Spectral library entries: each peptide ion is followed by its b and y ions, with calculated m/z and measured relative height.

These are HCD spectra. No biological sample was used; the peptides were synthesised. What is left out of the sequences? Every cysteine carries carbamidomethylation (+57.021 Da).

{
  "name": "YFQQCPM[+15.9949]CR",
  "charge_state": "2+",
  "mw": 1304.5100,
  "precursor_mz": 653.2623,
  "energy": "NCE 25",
  "mz": [579.238, 739.268, 867.327, 995.386, 498.196, 311.139, 571.731, 439.198, 567.256, 727.287, 335.150, 370.138, 175.119, 434.167, 482.185, 1142.454, 290.123, 971.375],
  "intensity": [999, 749, 679, 500, 480, 300, 260, 250, 150, 140, 70, 70, 50, 40, 40, 30, 20, 10],
  "ann": ["y(4)", "y(5)", "y(6)", "y(7)", "y(7)²⁺", "b(2)", "y(8)²⁺", "b(3)", "b(4)", "b(5)", "y(2)", "y(5)²⁺", "y(1)", "y(6)²⁺", "y(3)", "y(8)", "y(4)²⁺", "b(7)"]
}

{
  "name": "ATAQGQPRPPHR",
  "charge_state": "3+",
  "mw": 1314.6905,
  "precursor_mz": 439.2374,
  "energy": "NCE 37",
  "mz": [572.310, 175.119, 472.762, 536.792, 506.283, 173.092, 380.222, 622.834, 444.252, 312.178, 409.231],
  "intensity": [999, 729, 649, 569, 490, 290, 230, 140, 30, 20, 20],
  "ann": ["y(10)²⁺", "y(1)", "y(8)²⁺", "y(9)²⁺", "y(4)", "b(2)", "y(6)²⁺", "y(11)²⁺", "y(7)²⁺", "y(2)", "y(3)"]
}

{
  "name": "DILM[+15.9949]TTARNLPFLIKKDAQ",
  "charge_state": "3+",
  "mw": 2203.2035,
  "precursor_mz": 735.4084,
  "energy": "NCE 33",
  "mz": [147.076, 229.118, 858.494, 589.330, 530.313, 932.011, 342.202, 461.235, 702.414, 1032.514, 1145.598, 807.970, 988.554, 1059.620, 815.499, 516.761, 218.114, 962.567, 573.303, 459.739, 721.928, 757.446, 872.495, 489.238],
  "intensity": [999, 340, 160, 140, 130, 130, 110, 110, 100, 90, 90, 80, 80, 80, 70, 60, 50, 50, 40, 30, 30, 30, 30, 20],
  "ann": ["y(1)", "b(2)", "y(15)²⁺", "y(5)", "y(9)²⁺", "y(16)²⁺", "b(3)", "y(4)", "y(6)", "b(9)", "b(10)", "y(14)²⁺", "y(17)²⁺", "y(9)", "y(7)", "b(9)²⁺", "y(2)", "y(8)", "b(10)²⁺", "b(8)²⁺", "y(12)²⁺", "y(13)²⁺", "b(15)²⁺", "b(4)"]
}

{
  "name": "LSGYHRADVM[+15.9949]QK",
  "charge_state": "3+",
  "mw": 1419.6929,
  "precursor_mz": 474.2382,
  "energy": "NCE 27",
  "mz": [654.312, 610.796, 201.123, 500.753, 521.275, 582.285, 258.145, 275.171, 432.224, 450.720, 573.772, 147.113, 393.206, 422.207, 637.801],
  "intensity": [999, 519, 80, 70, 40, 40, 20, 20, 20, 20, 20, 10, 10, 10, 10],
  "ann": ["y(11)²⁺", "y(10)²⁺", "b(2)", "y(8)²⁺", "y(4)", "y(9)²⁺", "b(3)", "y(2)", "y(7)²⁺", "b(8)²⁺", "b(10)²⁺", "y(1)", "b(7)²⁺", "y(3)", "b(11)²⁺"]
}

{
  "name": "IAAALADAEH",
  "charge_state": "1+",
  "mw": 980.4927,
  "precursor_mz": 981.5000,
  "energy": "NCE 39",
  "mz": [156.077, 256.166, 185.128, 327.203, 356.156, 285.119, 471.183, 542.221, 440.287, 626.351, 655.305, 511.324, 726.342],
  "intensity": [999, 959, 619, 500, 140, 110, 90, 90, 50, 20, 20, 10, 10],
  "ann": ["y(1)", "b(3)", "b(2)", "b(4)", "y(3)", "y(2)", "y(4)", "y(5)", "b(5)", "b(7)", "y(6)", "b(6)", "y(7)"]
}

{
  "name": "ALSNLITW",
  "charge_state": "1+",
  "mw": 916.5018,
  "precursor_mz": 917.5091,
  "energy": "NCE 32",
  "mz": [272.160, 306.145, 185.128, 205.097, 612.372, 713.419, 499.287, 386.203],
  "intensity": [999, 418, 255, 133, 92, 92, 71, 41],
  "ann": ["b(3)", "y(2)", "b(2)", "y(1)", "b(6)", "b(7)", "b(5)", "b(4)"]
}

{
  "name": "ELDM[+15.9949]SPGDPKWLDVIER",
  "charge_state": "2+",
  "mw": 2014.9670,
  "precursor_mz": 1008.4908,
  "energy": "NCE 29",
  "mz": [1155.652, 712.880, 861.329, 1424.753, 516.314, 592.228, 930.504, 175.119, 578.330, 744.425, 829.914, 756.396, 887.427, 358.161, 417.246, 505.196, 631.341, 1327.700, 1511.785, 304.162, 1500.667, 1058.599, 1270.679],
  "intensity": [999, 170, 160, 160, 130, 80, 80, 70, 60, 60, 60, 50, 50, 40, 40, 40, 40, 30, 30, 20, 20, 10, 10],
  "ann": ["y(9)", "y(12)²⁺", "b(8)", "y(12)", "y(4)", "b(5)", "y(7)", "y(1)", "y(9)²⁺", "y(6)", "y(14)²⁺", "y(13)²⁺", "y(15)²⁺", "b(3)", "y(3)", "b(4)", "y(5)", "y(11)", "y(13)", "y(2)", "b(13)", "y(8)", "y(10)"]
}